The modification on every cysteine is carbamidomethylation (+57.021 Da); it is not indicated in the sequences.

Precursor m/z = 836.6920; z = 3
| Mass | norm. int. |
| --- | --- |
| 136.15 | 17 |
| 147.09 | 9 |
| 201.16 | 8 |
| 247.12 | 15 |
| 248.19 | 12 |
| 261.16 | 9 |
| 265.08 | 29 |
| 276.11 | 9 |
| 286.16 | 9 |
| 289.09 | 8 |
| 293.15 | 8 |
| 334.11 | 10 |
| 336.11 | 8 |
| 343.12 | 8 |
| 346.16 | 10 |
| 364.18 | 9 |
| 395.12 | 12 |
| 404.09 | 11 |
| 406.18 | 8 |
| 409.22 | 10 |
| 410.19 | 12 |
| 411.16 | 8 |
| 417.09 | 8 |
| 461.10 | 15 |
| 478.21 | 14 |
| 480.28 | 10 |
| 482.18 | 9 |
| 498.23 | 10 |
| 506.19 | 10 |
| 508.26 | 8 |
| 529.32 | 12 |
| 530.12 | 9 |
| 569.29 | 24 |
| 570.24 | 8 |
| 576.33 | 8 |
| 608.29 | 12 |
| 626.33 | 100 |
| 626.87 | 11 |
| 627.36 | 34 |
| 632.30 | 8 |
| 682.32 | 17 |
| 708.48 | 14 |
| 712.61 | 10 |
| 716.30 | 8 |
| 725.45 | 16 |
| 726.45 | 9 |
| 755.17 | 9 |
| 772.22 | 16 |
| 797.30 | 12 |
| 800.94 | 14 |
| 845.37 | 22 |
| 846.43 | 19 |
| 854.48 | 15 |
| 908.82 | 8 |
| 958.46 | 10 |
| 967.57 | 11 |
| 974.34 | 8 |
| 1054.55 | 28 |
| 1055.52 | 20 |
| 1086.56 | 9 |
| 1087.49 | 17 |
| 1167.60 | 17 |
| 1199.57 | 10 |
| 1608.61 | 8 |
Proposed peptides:
- EYADFM(ox)KPEEM(ox)MEYLSSFTK	0.45
- EYADFM(ox)KPEEMM(ox)EYLSSFTK	0.45
- EYADFMKPEEM(ox)M(ox)EYLSSFTK	0.10
The doubt is over which residue is modified.
Protein match: 4-hydroxybenzoate brominase (decarboxylating) (Tery_3826, Q10Y04)
Protein's organism: Trichodesmium erythraeum
Measured neutral mass: 2507.054 Da
Peak labels (best match): [(147.09, "y1 +K"), (395.12, "y3 +FT"), (482.18, "y4 +S"), (569.29, "y5 +S"), (682.32, "y6 +L"), (845.37, "y7 +Y"), (974.34, "y8 +E"), (626.87, "y10^2 +M(ox)M"), (293.15, "b2 +EY"), (364.18, "b3 +A"), (626.33, "b5 +DF"), (1087.49, "y9-H2O"), (346.16, "b3-H2O"), (461.10, "b4-H2O"), (608.29, "b5-H2O"), (265.08, "a2"), (336.11, "a3"), (136.15, "immonium Y"), (570.24, "y5+i")]

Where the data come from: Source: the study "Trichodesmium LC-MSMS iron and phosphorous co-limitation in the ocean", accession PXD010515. organism=Trichodesmium erythraeum IMS101. Sample details: strain: IMS101. Enzyme used for proteolysis: trypsin. The measurements were made on Orbitrap Fusion. MS2 resolution: low (0.5 m/z tolerance).